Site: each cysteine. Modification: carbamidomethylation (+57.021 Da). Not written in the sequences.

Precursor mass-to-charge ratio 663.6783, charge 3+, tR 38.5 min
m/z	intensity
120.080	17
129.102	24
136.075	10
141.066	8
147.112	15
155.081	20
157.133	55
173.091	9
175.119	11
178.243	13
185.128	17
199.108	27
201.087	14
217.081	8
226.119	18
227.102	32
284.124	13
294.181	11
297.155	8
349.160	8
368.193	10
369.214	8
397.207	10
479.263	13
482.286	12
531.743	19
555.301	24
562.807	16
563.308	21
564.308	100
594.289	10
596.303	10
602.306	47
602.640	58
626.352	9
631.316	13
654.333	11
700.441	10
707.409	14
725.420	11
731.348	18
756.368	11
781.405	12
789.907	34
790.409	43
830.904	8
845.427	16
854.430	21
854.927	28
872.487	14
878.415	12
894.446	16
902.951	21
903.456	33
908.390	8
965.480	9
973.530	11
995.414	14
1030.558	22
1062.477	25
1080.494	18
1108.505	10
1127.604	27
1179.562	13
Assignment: ALPEGLTKVW(ox)FHDANFK, probability 90%
PTMs: oxidation on W10
Precursor mass error: -1.3 ppm
Share of listed intensity explained: 53%
Cleavages seen: 12 of 16
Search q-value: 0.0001
Stretches of unproven order: A1-L2, G5-T7, A14-N15
Assignments:
147.112 y1
294.181 y2
479.263 y4
594.289 y5
731.348 y6
878.415 y7
1080.494 y8
1179.562 y9
654.333 y10++
789.907 y13++
854.430 y14++
902.951 y15++
602.306 y15+++
185.128 b2
129.102 y1-H2O
1062.477 y8-H2O
531.743 y8-H2O++
781.405 y13-NH3++
845.427 y14-H2O++
894.446 y15-NH3++
157.133 a2
284.124 internal PEG
397.207 internal LPEG
626.352 internal PEGLTK
120.080 imm(F)
602.640 y15+++ isotope
790.409 y13++ isotope
854.927 y14++ isotope
903.456 y15++ isotope

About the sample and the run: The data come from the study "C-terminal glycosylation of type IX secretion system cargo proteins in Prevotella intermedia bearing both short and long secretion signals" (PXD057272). Sample from Prevotella intermedia ATCC 25611 = DSM 20706. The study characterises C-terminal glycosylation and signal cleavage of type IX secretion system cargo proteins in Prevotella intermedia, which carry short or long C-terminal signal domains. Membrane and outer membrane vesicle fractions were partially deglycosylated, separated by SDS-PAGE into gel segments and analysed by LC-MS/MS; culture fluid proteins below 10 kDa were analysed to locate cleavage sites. The sample: strain: ATCC 25611; medium: brain-heart infusion and tryptic soy broth with hemin, vitamin K and cysteine; time: 24 h growth. Digestion: trypsin. Run on Orbitrap Fusion Lumos.